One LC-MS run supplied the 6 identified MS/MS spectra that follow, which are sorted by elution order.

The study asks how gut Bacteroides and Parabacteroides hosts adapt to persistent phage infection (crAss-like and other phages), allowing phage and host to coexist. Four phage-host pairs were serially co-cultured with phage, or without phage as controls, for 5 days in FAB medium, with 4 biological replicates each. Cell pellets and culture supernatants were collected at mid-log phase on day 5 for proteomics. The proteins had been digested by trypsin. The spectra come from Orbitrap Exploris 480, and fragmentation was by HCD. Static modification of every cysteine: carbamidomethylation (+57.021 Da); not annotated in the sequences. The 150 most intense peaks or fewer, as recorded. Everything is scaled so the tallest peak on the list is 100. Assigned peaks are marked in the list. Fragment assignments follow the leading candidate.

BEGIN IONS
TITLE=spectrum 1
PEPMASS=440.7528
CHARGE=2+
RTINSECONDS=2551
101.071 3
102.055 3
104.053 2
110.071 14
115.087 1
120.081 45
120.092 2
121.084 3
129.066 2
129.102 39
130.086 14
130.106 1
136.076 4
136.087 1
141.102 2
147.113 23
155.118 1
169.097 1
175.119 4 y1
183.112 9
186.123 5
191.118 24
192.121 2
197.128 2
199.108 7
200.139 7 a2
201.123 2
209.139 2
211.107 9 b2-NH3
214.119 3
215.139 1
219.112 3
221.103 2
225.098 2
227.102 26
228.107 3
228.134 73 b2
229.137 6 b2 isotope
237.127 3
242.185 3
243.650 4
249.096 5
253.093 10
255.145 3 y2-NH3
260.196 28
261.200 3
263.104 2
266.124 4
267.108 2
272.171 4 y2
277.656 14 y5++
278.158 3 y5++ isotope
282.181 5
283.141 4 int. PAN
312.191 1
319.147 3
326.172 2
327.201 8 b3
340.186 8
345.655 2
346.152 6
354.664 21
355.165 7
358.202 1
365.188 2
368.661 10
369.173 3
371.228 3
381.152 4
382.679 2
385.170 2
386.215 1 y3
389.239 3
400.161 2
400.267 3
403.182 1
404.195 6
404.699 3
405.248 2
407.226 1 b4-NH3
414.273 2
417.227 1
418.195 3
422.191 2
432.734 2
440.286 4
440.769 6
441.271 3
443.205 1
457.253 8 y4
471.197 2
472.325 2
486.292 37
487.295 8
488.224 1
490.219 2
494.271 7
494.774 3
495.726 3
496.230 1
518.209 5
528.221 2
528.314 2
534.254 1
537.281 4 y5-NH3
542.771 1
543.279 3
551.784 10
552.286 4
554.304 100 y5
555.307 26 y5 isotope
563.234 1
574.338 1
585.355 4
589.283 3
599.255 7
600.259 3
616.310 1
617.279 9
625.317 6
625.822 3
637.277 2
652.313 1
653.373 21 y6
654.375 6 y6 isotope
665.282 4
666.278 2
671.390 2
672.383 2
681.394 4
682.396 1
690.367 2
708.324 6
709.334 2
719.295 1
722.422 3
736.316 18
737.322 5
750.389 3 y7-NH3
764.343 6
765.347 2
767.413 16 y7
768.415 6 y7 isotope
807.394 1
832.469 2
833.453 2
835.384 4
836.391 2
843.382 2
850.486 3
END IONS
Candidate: INVPANPR
Estimated confidence: 0.99
Chemical formula: C38H65N13O11; Error: -1.8 ppm
Further peaks fit a co-eluting peptide: AFDHQHVPEIK/3 at m/z 440.89, with y1 147.113, b2 219.112, y2 260.196, y3 389.239, b4 471.197, y4 486.292, b5 599.255, y6 722.422, b6 736.316, b7 835.384

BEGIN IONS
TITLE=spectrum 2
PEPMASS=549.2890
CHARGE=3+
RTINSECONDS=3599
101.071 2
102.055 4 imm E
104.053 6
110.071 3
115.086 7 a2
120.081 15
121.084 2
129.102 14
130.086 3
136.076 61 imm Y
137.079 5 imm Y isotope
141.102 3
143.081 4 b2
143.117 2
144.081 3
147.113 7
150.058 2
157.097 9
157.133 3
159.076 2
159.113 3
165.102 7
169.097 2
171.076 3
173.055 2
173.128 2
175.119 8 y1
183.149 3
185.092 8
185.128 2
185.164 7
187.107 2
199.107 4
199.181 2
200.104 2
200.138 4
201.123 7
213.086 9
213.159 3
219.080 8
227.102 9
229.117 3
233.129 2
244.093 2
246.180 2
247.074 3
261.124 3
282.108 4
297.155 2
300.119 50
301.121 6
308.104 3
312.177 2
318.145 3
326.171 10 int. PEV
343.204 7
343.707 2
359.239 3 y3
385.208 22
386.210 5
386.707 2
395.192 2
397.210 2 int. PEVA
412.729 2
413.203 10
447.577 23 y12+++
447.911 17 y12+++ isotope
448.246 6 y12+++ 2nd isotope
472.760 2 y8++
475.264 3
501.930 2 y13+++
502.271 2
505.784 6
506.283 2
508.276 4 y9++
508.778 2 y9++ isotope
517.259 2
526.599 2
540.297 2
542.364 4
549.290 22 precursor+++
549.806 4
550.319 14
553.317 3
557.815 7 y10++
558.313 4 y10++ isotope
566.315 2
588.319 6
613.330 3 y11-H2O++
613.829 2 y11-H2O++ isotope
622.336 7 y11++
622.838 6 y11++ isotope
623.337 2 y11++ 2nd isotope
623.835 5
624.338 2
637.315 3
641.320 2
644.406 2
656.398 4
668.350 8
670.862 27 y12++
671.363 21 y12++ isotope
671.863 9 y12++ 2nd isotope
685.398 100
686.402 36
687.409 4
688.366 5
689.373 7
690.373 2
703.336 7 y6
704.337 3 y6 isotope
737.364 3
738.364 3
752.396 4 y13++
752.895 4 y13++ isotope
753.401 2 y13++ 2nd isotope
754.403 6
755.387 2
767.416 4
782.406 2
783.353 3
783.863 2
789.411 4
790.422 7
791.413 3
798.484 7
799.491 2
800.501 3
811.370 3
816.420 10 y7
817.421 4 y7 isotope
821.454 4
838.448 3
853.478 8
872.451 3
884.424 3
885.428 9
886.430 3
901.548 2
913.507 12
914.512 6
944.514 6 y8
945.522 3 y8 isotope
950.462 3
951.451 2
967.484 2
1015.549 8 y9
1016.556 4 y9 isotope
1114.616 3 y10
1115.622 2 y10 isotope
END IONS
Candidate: AAYPEVAKLDNDALR
Estimated confidence: 0.99
Chemical formula: C72H116N20O24; Error: -1.2 ppm; Protein's organism: Bacteroides intestinalis

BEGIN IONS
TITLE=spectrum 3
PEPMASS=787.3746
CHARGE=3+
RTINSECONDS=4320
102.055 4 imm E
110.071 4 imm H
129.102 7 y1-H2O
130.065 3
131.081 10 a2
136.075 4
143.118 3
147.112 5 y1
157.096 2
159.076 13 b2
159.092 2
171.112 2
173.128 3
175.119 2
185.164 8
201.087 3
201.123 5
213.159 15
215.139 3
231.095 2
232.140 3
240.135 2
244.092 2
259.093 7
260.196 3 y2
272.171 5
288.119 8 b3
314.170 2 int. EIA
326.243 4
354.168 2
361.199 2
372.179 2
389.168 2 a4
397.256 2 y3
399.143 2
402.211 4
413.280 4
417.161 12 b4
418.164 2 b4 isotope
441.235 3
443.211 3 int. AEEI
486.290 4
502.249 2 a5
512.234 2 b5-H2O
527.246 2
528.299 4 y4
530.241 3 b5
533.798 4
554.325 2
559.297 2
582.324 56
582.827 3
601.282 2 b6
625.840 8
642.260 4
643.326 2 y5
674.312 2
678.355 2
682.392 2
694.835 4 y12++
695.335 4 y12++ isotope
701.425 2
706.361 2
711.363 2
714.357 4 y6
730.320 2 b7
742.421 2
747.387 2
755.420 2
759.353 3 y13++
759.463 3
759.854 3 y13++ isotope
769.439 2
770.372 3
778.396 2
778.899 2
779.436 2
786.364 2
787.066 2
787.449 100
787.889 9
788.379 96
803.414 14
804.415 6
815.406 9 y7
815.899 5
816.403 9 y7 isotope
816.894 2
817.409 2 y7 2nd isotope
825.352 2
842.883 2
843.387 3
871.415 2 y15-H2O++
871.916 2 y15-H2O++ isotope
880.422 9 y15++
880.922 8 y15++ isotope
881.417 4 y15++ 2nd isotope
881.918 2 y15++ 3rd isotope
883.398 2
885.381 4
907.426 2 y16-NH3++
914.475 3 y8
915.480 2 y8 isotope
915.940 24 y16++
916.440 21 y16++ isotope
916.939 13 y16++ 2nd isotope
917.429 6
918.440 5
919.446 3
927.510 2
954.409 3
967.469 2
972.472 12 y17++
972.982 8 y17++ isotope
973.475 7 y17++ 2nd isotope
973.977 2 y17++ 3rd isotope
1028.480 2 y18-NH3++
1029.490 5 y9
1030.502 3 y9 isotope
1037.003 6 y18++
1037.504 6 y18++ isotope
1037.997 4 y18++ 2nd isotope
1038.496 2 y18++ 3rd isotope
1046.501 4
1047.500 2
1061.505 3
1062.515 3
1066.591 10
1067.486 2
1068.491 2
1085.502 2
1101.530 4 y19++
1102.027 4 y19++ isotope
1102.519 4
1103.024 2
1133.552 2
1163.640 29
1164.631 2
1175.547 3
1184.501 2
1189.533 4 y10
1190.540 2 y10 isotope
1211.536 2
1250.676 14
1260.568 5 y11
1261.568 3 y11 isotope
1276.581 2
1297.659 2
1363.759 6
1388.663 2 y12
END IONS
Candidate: SAEEIAEIEKACDVTADMHIK
Estimated confidence: 0.99
Chemical formula: C98H162N26O37S2; Error: -0.7 ppm

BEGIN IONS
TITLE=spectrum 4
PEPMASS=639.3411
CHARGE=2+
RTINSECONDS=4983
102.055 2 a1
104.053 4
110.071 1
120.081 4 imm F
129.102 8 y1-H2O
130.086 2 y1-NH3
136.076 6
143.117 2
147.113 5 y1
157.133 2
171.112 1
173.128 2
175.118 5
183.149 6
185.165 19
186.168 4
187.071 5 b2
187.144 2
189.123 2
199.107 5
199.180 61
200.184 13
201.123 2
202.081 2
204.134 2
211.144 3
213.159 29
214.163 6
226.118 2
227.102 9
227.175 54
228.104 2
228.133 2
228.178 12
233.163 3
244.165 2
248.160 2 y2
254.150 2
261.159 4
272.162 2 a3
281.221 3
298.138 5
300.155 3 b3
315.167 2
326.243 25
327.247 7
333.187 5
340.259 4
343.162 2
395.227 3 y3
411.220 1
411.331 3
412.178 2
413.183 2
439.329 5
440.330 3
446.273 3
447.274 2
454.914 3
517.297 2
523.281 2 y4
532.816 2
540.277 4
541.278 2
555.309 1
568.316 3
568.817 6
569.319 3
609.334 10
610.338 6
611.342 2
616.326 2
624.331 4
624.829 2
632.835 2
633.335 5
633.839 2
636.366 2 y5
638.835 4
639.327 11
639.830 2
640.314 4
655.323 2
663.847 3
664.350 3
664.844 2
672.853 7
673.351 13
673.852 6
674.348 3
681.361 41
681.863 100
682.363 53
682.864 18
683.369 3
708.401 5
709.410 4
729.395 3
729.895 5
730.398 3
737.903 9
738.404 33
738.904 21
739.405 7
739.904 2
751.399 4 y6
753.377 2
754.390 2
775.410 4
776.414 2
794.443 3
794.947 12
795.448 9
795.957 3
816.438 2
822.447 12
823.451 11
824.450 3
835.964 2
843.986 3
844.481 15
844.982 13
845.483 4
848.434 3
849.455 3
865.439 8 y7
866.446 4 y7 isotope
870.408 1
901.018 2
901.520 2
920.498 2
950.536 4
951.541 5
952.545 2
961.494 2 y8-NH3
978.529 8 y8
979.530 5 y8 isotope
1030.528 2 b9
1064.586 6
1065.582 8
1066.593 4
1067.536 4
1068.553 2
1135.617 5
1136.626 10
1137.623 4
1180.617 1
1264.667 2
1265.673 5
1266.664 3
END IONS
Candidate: EGILNDLQFTK
Estimated confidence: 0.90
Chemical formula: C57H92N14O19; Error: +1.0 ppm
Further peaks fit a co-eluting peptide: LLVILPEANKNVYLSAR/3 at m/z 638.38, with y1 175.118, b2 227.175, b3 326.243, y3 333.187, b4 439.329, y4 446.273, y5 609.334, y6 708.401, y7 822.447, y8 950.536, y9 1064.586, y10 1135.617, y11 1264.667

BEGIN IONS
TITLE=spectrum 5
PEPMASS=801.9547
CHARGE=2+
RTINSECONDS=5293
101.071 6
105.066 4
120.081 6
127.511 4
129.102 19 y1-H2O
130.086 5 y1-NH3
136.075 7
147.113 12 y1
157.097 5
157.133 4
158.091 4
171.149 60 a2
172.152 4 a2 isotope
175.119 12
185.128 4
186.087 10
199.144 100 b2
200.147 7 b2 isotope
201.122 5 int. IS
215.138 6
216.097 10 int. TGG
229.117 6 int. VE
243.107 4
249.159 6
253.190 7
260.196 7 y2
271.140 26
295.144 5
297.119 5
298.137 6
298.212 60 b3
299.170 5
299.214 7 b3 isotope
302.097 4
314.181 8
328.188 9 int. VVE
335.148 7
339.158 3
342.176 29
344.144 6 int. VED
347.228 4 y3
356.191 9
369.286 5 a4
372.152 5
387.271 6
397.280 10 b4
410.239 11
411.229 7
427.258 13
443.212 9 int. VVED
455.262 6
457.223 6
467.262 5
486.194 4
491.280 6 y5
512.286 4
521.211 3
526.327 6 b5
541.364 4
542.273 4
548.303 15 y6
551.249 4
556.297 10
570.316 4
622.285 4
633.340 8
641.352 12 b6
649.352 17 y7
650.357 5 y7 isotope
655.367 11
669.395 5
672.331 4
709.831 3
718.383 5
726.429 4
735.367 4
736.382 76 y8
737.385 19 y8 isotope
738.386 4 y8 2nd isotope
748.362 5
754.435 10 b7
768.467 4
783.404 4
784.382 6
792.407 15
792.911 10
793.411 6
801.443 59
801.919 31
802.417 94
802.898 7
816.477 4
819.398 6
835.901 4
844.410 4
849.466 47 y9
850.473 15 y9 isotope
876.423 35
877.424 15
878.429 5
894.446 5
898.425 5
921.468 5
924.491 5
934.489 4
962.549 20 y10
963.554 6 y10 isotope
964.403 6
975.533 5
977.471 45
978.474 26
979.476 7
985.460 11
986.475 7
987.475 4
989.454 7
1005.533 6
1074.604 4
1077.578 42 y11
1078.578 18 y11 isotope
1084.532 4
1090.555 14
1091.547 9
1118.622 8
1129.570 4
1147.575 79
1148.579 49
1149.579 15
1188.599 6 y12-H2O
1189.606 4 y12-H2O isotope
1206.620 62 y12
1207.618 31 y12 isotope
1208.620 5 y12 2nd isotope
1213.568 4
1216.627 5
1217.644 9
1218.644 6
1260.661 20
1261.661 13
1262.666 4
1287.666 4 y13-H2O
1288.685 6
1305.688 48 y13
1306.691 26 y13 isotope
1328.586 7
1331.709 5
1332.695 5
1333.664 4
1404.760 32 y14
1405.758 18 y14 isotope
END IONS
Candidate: VVVVEDLISTGGSSLK
Estimated confidence: 0.99
Chemical formula: C70H123N17O25; Error: +4.5 ppm
Further peaks fit a co-eluting peptide: GVNALGLTGADMDVIR/2 at m/z 801.42, with b2 157.097, y1 175.119, b3 271.140, b4 342.176, y3 387.271, b5 455.262, b6 512.286, y5 633.340, y6 748.362, y7 819.398, y8 876.423, y9 977.471, y10 1090.555, y11 1147.575, y12 1260.661

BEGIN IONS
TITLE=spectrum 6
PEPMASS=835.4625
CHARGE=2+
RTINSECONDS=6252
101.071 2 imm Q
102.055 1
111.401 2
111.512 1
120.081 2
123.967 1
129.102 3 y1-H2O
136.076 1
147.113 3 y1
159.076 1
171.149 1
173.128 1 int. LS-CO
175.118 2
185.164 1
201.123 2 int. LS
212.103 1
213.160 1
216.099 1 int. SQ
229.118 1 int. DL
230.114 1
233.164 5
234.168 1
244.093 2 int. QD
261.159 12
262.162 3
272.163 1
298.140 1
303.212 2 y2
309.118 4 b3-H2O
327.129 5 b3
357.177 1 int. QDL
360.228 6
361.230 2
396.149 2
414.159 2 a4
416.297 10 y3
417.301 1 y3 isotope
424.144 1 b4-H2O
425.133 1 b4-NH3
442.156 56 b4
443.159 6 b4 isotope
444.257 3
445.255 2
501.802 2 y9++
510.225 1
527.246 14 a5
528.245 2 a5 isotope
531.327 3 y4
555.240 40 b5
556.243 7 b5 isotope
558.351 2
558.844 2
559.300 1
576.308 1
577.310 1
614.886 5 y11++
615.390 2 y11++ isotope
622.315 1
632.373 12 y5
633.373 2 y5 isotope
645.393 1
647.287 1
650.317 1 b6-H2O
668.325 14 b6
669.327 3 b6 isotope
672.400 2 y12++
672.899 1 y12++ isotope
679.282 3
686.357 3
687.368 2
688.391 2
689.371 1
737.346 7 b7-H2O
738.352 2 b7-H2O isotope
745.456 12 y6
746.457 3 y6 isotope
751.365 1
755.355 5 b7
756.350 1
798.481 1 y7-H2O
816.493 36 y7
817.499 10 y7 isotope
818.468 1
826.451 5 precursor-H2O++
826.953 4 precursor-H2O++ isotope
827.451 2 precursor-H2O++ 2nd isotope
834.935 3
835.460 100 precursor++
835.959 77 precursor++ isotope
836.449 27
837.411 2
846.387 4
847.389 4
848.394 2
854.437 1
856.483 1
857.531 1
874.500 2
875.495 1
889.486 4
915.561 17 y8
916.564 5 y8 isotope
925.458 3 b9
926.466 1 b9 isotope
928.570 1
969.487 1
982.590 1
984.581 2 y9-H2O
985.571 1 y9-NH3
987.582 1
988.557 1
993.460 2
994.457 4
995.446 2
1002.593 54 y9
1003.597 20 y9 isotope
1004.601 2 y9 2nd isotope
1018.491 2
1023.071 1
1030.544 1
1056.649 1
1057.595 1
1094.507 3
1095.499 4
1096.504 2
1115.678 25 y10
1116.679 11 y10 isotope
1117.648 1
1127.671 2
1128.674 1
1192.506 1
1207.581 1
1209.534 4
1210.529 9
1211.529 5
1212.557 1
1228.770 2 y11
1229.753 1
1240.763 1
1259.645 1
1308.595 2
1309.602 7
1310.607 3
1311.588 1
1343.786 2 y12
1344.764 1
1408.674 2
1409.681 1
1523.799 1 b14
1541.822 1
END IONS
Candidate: (pyro)-QSQDLLSVAITDLRK
Estimated confidence: 0.99
Chemical formula: C72H124N20O25; Error: +3.5 ppm
Further peaks fit a co-eluting peptide: LFVVDTFCGANPATR/2 at m/z 834.41, with y1 175.118, b2 261.159, b3 360.228, y4 444.257, y7 686.357, y8 846.387, y9 993.460, y10 1094.507, y11 1209.534, y12 1308.595